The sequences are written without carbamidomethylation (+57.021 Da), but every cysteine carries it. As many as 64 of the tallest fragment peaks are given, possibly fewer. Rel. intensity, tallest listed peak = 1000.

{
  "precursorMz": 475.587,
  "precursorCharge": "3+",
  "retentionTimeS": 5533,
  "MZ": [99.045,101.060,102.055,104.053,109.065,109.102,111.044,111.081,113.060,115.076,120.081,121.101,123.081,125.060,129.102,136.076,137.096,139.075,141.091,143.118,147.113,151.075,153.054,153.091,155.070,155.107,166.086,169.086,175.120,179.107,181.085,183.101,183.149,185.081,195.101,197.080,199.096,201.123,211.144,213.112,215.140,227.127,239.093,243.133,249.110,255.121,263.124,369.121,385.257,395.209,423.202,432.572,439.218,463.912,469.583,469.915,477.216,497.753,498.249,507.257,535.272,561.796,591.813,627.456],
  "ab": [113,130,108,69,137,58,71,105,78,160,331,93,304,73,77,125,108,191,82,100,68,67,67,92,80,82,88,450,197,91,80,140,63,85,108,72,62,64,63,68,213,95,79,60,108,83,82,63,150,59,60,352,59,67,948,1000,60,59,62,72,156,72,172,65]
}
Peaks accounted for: no assignments
Likeliest peptide: no peptide assigned

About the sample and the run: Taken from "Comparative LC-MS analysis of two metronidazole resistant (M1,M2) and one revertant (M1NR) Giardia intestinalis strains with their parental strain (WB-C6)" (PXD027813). The sample is from Giardia lamblia ATCC 50803. Experimental condition: material: trophozoite cells; medium: TYI-S-33; strain: WB-C6; genotype: parental, metronidazole sensitive. Proteolysis: trypsin. The peptide ions were fragmented by HCD; the mass spectrometer was Q Exactive Plus.